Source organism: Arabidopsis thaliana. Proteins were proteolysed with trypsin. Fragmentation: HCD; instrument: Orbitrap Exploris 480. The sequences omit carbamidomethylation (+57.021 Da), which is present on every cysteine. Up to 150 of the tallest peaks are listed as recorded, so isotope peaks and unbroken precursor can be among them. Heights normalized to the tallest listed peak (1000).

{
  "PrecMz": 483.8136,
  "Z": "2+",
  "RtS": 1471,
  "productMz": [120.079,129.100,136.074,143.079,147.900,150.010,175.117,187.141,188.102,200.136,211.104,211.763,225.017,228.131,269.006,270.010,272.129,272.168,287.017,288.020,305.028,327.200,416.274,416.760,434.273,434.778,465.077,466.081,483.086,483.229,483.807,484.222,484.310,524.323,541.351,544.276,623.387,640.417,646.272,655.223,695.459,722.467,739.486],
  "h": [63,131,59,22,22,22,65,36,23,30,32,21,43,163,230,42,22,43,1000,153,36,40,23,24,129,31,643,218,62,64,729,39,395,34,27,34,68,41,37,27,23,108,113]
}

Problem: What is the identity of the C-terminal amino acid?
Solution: Residue: arginine (R).

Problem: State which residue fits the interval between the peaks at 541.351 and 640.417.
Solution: The observed gap, 99.066, agrees with the residue mass of valine (V), 99.068.

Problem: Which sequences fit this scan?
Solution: VQVVLRPR
Chance of being right: 99%
Competing matches: -

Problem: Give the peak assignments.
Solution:
  175.12 y1
  200.14 a2
  211.10 b2-NH3
  228.13 b2
  272.17 y2
  327.20 b3
  434.27 y7²⁺
  434.78 y7²⁺ M+1
  483.81 prec²⁺
  484.31 prec²⁺ M+1
  524.32 y4-NH3
  541.35 y4
  623.39 y5-NH3
  640.42 y5
  739.49 y6

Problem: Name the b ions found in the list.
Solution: b2 and b3.

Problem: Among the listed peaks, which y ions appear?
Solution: y1, y2, y4, y5, y6 and y7.

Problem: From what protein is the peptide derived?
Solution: Protease Do-like 2, chloroplastic (DEGP2, O82261), residues 418 to 425 (shared; other genes: 1).

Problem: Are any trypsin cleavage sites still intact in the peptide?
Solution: There are none.